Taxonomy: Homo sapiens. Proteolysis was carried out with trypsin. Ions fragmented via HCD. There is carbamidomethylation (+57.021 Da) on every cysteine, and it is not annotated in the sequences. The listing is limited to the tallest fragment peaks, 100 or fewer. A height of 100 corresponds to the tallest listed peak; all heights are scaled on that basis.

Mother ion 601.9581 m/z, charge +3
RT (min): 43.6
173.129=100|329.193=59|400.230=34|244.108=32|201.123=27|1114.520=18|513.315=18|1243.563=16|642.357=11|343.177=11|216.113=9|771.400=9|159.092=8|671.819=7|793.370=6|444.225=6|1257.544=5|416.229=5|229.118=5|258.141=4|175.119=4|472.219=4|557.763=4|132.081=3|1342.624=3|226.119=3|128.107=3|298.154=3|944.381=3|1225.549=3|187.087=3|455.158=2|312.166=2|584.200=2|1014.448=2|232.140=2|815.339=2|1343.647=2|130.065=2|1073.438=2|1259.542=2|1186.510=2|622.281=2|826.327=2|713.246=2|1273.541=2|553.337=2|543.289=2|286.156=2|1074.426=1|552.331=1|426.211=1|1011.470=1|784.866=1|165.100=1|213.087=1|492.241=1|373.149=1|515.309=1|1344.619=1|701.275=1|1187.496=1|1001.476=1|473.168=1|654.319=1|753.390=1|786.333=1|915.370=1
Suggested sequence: SLGWVEMTEEELAPGR
Estimated confidence: near certain, 99%
PTMs: none; Elemental formula: C78H122N20O27S; Backbone bonds with an ion: 10 of 15; Protein's organism: Homo sapiens; Neutral mass: 1802.852 Da; Order taken from the database: S1-L2, G3-W4, E6-E9
Marked peaks: y1 +R = 175.119 | y2 +G = 232.140 | y3 +P = 329.193 | y3++ = 165.100 | y4 +A = 400.230 | y5 +L = 513.315 | y6 +E = 642.357 | y7 +E = 771.400 | b2 +SL = 201.123 | b4 +GW = 444.225 | b5 +V = 543.289 | y3-NH3 = 312.166 | y7-H2O = 753.390 | y9-H2O++ = 492.241 | y10-H2O = 1114.520 | y10-H2O++ = 557.763 | y11-H2O = 1243.563 | y11-H2O++ = 622.281 | y12-H2O = 1342.624 | y12-H2O++ = 671.819 | y14-H2O++ = 793.370 | b4-H2O = 426.211 | b6-H2O = 654.319 | b11-H2O = 1273.541 | a2 = 173.129 | a4 = 416.229 | int. GW-CO = 216.113 | int. APG = 226.119 | int. VE = 229.118 | int. GW = 244.108 | int. WV = 286.156 | int. GWV = 343.177 | int. GWVE = 472.219 | W immonium = 159.092